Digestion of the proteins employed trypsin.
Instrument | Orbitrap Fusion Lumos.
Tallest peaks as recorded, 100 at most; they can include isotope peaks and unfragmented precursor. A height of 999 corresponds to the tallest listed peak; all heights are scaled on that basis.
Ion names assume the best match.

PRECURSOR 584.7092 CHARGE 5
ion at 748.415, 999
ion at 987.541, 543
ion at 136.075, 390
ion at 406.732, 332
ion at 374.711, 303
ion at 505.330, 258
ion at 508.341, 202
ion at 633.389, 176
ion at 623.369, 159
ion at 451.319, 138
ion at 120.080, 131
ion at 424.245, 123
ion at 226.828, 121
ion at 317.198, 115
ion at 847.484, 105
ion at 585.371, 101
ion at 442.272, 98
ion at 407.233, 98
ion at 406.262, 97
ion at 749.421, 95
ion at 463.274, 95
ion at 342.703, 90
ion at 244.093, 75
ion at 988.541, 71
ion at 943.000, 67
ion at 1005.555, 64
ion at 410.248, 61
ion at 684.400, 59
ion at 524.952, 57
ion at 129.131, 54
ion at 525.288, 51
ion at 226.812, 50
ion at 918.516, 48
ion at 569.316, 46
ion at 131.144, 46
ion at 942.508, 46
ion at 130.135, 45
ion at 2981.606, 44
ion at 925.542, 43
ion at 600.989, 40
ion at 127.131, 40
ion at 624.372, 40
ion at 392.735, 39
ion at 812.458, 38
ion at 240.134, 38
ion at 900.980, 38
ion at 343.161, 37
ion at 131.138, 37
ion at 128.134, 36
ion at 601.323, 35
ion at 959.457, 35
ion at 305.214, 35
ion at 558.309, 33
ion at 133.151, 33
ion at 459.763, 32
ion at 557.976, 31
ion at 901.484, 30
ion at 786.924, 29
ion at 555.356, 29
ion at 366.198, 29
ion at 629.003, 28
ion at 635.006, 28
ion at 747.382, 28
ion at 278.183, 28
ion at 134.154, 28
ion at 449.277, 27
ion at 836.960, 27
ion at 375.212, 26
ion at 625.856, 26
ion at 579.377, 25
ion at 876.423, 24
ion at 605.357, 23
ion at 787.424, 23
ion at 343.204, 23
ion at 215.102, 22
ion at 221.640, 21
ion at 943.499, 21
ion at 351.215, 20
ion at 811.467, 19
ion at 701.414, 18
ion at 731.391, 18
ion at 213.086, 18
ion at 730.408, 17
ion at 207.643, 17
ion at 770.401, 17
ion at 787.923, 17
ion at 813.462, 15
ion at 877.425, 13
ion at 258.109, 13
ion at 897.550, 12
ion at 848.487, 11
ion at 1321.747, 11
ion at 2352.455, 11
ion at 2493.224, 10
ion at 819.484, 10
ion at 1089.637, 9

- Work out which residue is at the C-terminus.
  Lysine, K.

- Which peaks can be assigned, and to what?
  451.319 -> y1 +K[+304.2071]; 508.341 -> y2 +G; 623.369 -> y3 +D; 770.401 -> y4 +M[+15.9949]; 442.272 -> b1 +[+304.2071]-H; 221.640 -> b1²⁺; 555.356 -> b2 +L; 278.183 -> b2²⁺; 684.400 -> b3 +E; 342.703 -> b3²⁺; 812.458 -> b4 +Q; 406.732 -> b4²⁺; 925.542 -> b5 +L; 463.274 -> b5²⁺; 569.316 -> b7²⁺ +PD; 625.856 -> b8²⁺ +L; 1321.747 -> b9 +A; 786.924 -> b11²⁺ +HN; 524.952 -> b11³⁺; 557.976 -> b12³⁺ +V; 900.980 -> b13²⁺ +E; 600.989 -> b13³⁺; 605.357 -> y3-H2O; 942.508 -> b14-H2O²⁺; 897.550 -> a5; 343.161 -> NVE internal; 120.080 -> imm F; 305.214 -> whole tag; 127.131 -> reporter; 128.134 -> reporter; 129.131 -> reporter; 130.135 -> reporter; 131.138 -> reporter; 131.144 -> reporter; 133.151 -> reporter; 134.154 -> reporter; 343.204 -> b3²⁺ iso1; 407.233 -> b4²⁺ iso1; 525.288 -> b11³⁺ iso1; 558.309 -> b12³⁺ iso1; 601.323 -> b13³⁺ iso1; 624.372 -> y3 iso1; 787.424 -> b11²⁺ iso1; 787.923 -> b11²⁺ iso2; 813.462 -> b4 iso1; 901.484 -> b13²⁺ iso1

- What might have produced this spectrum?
  #1 [+304.2071]-HLEQLPDLAHNVETFTM[+15.9949]DGK[+304.2071]: 99%